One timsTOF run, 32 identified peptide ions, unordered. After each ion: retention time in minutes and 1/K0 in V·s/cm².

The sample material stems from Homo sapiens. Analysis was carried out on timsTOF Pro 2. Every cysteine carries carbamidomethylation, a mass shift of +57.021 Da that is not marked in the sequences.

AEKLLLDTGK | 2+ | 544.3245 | 47.1 min | 0.917
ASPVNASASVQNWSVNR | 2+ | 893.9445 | 58.1 min | 1.112
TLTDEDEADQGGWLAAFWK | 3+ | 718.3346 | 98.5 min | 0.960
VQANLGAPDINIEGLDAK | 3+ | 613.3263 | 76.8 min | 0.885
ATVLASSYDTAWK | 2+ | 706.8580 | 61.8 min | 1.006
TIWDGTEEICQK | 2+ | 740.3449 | 59.7 min | 1.021
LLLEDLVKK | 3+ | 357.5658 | 66.8 min | 0.725
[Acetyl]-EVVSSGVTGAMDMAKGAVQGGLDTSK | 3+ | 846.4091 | 82.0 min | 1.158
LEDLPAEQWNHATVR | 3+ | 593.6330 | 58.4 min | 0.911
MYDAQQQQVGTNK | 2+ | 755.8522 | 32.4 min | 1.024
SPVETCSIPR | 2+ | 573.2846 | 40.9 min | 0.931
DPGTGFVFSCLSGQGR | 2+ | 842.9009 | 77.9 min | 1.101
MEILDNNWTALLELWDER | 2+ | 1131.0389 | 105.9 min | 1.293
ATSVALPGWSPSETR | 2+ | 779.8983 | 66.2 min | 1.058
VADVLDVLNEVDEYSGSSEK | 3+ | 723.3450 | 94.2 min | 0.941
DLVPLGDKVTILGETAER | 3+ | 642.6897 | 80.1 min | 0.949
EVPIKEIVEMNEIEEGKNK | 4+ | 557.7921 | 66.8 min | 0.868
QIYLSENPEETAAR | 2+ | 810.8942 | 54.8 min | 1.085
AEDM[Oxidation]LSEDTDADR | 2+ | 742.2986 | 37.1 min | 1.032
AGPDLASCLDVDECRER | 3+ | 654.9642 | 58.7 min | 0.934
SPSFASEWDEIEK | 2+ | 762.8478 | 71.7 min | 1.067
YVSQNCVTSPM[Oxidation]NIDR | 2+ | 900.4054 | 45.6 min | 1.094
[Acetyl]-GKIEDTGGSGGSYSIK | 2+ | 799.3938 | 44.8 min | 1.068
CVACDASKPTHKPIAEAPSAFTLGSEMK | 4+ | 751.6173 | 57.2 min | 1.032
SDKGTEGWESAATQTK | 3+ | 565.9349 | 36.8 min | 0.873
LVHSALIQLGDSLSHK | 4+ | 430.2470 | 61.1 min | 0.787
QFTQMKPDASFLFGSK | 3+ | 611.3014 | 73.9 min | 0.860
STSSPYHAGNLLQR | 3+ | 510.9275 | 43.8 min | 0.804
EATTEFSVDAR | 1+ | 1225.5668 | 47.0 min | 1.420
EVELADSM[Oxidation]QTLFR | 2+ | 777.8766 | 67.4 min | 1.040
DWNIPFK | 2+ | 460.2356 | 73.8 min | 0.850
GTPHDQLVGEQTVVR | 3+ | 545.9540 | 44.6 min | 0.866